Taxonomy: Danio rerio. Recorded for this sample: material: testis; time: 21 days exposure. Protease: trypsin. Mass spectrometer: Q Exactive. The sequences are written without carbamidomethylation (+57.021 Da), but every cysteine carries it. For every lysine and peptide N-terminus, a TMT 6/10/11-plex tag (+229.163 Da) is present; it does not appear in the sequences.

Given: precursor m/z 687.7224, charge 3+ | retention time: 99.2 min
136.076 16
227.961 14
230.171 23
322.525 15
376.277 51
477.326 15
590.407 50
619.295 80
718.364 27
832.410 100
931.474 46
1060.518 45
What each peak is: y1 (376.277) | y2 (477.326) | y3 (590.407) | b3 (619.295) | b4 (718.364) | b5 (832.410) | b6 (931.474) | b7 (1060.518) | intact tag (230.171)
Interpretation: MEEVNVELAQVLTK 99%
PTMs: only the fixed ones | Chemical formula: C85[13C]8H159N19[15N]2O28S | Calculated monoisotopic mass: 2060.1593 Da | Precursor mass error: -6.8 ppm | Explained intensity: 91% | Protein match: Structural maintenance of chromosomes protein (smc1b, A0AB32THU2) | Protein positions: 470-483 | Taxon: Danio rerio